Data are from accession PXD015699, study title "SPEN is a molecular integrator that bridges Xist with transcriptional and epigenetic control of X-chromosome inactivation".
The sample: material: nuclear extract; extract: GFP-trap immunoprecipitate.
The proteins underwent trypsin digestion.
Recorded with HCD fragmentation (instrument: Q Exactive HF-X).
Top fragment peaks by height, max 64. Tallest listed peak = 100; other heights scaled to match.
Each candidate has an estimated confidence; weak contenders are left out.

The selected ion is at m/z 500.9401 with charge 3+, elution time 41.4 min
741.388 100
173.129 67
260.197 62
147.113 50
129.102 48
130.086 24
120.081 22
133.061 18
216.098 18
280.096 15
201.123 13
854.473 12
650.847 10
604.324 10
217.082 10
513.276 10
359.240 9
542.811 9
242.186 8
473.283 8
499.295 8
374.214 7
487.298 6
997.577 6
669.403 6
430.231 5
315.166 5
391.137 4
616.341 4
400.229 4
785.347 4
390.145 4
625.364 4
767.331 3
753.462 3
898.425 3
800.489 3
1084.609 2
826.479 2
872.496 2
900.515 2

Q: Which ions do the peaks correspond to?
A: 147.113 [y1], 625.364 [y5], 753.462 [y6], 997.577 [y8], 499.295 [y8++], 1084.609 [y9], 542.811 [y9++], 650.847 [y11++], 201.123 [b2], 129.102 [y1-H2O], 130.086 [y1-NH3], 604.324 [b11-H2O++], 173.129 [a2], 120.081 [imm F]

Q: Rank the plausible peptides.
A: SLSESPFKVHLEK, 98%

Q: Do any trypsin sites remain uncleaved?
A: missed=1; after K8.

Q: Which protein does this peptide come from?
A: Nuclear pore complex protein Nup98-Nup96 (Nup98, Q6PFD9), residues 1187 to 1199.

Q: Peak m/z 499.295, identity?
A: At m/z 499.295: y8++, corresponding to the last 8 residues (PFKVHLEK), charge 2+.

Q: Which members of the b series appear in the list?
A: b2.